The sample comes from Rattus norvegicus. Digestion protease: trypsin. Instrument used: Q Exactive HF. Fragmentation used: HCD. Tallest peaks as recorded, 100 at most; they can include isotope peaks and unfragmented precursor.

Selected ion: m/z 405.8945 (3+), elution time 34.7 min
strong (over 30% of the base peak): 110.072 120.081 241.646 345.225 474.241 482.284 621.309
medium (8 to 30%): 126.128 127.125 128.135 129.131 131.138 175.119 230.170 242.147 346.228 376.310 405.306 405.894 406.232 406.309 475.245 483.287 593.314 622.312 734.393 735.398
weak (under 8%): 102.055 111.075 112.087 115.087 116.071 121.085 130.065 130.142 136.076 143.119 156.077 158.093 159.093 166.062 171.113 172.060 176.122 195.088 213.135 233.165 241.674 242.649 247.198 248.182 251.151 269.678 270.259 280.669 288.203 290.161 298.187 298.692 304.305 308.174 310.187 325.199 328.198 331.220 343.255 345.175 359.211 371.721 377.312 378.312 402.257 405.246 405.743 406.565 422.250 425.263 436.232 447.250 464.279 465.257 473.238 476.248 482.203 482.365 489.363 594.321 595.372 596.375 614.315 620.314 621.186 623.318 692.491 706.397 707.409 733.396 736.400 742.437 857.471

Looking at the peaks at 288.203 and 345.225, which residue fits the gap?
They sit 57.022 apart, and that matches glycine (G) (residue mass 57.021).

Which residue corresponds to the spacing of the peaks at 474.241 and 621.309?
The observed gap, 147.068, agrees with the residue mass of phenylalanine (F), 147.068.

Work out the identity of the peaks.
102.055  E immonium
110.072  H immonium
111.075  H immonium isotope
112.087  R-NH3 immonium
120.081  F immonium
121.085  F immonium isotope
126.128  tag reporter
127.125  tag reporter
128.135  tag reporter
129.131  tag reporter
130.142  tag reporter
131.138  tag reporter
143.119  GL-CO internal
158.093  y(1)-NH3+
171.113  GL internal
175.119  y(1)+
176.122  y(1)+ isotope
195.088  HG internal
230.170  whole tag
241.646  y(4)++
242.147  y(4)++ isotope
242.649  y(4)++ 2nd isotope
251.151  LH internal
288.203  y(2)+
298.187  y(5)++
308.174  LHG internal
328.198  y(3)-NH3+
331.220  a(1)+
345.225  y(3)+
346.228  y(3)+ isotope
359.211  b(1)+
371.721  y(6)++
405.894  prec+++
406.232  prec+++ isotope
406.565  prec+++ 2nd isotope
436.232  b(5)++
465.257  y(4)-NH3+
474.241  b(2)+
475.245  b(2)+ isotope
476.248  b(2)+ 2nd isotope
482.284  y(4)+
483.287  y(4)+ isotope
593.314  a(3)+
594.321  a(3)+ isotope
595.372  y(5)+
596.375  y(5)+ isotope
621.309  b(3)+
622.312  b(3)+ isotope
623.318  b(3)+ 2nd isotope
706.397  a(4)+
734.393  b(4)+
735.398  b(4)+ isotope
736.400  b(4)+ 2nd isotope
742.437  y(6)+
857.471  y(7)+

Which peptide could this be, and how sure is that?
(+229.16)-EDFLHGLR (99%)

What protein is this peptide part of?
Protein O-mannose kinase (Pomk, Q4V8A9), residues 116 to 123.

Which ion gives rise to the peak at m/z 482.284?
The peak at m/z 482.284 is the ion y(4)+, which here means the last 4 residues (HGLR), charge 1+.